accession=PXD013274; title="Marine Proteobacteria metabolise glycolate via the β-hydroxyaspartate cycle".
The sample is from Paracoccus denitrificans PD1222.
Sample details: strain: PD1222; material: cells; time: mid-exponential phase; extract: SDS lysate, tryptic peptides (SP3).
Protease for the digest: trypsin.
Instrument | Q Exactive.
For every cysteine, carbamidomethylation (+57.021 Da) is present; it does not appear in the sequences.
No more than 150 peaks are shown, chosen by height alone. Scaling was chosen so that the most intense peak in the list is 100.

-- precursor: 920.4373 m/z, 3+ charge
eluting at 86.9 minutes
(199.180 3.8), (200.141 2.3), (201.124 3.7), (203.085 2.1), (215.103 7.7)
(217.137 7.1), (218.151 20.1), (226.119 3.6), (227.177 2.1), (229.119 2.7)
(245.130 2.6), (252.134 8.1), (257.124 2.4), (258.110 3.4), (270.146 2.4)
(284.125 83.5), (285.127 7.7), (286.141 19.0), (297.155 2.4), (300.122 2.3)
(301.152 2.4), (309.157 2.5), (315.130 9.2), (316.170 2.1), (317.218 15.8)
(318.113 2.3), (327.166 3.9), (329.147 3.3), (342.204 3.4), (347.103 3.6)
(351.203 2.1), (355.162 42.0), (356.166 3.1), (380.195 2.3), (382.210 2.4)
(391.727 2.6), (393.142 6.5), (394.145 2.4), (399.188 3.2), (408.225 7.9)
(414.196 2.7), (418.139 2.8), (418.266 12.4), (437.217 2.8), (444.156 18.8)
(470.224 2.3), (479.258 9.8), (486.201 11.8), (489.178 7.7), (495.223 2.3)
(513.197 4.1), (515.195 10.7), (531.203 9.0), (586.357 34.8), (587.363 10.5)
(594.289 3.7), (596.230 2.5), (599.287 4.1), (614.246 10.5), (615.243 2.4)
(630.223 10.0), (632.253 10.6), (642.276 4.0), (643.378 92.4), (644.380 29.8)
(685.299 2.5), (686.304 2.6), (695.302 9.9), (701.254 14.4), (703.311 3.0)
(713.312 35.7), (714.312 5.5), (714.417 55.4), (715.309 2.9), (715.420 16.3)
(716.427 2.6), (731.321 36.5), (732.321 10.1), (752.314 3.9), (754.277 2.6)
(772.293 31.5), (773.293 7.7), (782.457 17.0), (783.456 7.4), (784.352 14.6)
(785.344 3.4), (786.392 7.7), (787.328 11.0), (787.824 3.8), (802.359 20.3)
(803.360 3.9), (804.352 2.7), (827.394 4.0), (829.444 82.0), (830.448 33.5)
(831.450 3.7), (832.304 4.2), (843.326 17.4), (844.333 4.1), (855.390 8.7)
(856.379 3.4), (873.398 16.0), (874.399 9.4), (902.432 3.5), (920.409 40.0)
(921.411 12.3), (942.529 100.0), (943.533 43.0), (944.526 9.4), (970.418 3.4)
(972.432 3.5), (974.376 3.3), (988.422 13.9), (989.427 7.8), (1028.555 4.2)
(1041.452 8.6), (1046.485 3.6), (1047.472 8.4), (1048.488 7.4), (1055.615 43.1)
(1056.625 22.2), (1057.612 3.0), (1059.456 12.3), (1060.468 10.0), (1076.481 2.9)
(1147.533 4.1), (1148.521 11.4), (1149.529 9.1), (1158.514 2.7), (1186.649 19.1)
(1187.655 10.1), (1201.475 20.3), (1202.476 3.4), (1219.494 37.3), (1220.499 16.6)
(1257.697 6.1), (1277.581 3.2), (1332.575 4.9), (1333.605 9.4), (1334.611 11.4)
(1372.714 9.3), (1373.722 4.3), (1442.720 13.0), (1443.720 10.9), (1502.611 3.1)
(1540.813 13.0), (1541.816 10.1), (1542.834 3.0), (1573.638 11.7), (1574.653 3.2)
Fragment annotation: 218.15 -> y2 +AK; 317.22 -> y3 +V; 418.27 -> y4 +T; 586.36 -> y6 +PA; 643.38 -> y7 +G; 714.42 -> y8 +A; 829.44 -> y9 +D; 942.53 -> y10 +L; 1055.62 -> y11 +I; 1186.65 -> y12 +M; 1257.70 -> y13 +A; 1372.71 -> y14 +D; 1540.81 -> y16 +PA; 315.13 -> b4; 531.20 -> b6 +SE; 632.25 -> b7 +T; 731.32 -> b8 +V; 802.36 -> b9 +A; 873.40 -> b10 +A; 988.42 -> b11 +D; 1059.46 -> b12 +A; 1219.49 -> b13 +C; 1502.61 -> b16 +PAD; 1573.64 -> b17 +A; 200.14 -> y2-H2O; 201.12 -> y2-NH3; 513.20 -> b6-H2O; 614.25 -> b7-H2O; 713.31 -> b8-H2O; 784.35 -> b9-H2O; 855.39 -> b10-H2O; 970.42 -> b11-H2O; 1041.45 -> b12-H2O; 1201.48 -> b13-H2O; 199.18 -> internal-IL-CO; 203.09 -> internal-AM; 217.14 -> internal-MI-CO; 226.12 -> internal-AGP; 227.18 -> internal-IL; 229.12 -> internal-LD; 245.13 -> internal-MI; 252.13 -> internal-PAT-H2O; 258.11 -> internal-AAD; 270.15 -> internal-PAT; 284.13 -> internal-PAD; 297.16 -> internal-AGPA; 316.17 -> internal-AMI; 318.11 -> internal-DAM; 327.17 -> internal-GPAT; 329.15 -> internal-AADA; 342.20 -> internal-ILD; 347.10 -> internal-DAC; 355.16 -> internal-PADA; 418.14 -> internal-ADAC; 444.16 -> internal-DACP; 486.20 -> internal-PADAM; 599.29 -> internal-PADAMI; 285.13 -> internal-PAD 13C; 356.17 -> internal-PADA 13C; 587.36 -> y6 13C; 644.38 -> y7 13C; 714.31 -> b8-H2O 13C; 715.31 -> b8-H2O 13C2; 715.42 -> y8 13C; 716.43 -> y8 13C2; 732.32 -> b8 13C; 803.36 -> b9 13C; 830.45 -> y9 13C; 831.45 -> y9 13C2; 874.40 -> b10 13C; 943.53 -> y10 13C; 989.43 -> b11 13C; 1056.63 -> y11 13C; 1060.47 -> b12 13C; 1187.66 -> y12 13C; 1202.48 -> b13-H2O 13C; 1220.50 -> b13 13C; 1373.72 -> y14 13C; 1541.82 -> y16 13C; 1574.65 -> b17 13C
Leading candidate: AGADSETVAADACPADAMILDAGPATVAK, confident
PTMs: only the fixed ones
Theoretical neutral mass: 2758.2790 Da
Mass error: +4.0 ppm
Share of listed intensity explained: 73%
Cleavages seen: 21 of 28
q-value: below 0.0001
Source protein: Phosphoglycerate kinase (pgk, A1B3B8)
Residues: 275-303
Observed mass: 2758.290 Da
Stretches of unproven order: A1-D4, S5-E6, P14-A15, P24-A25, A28-K29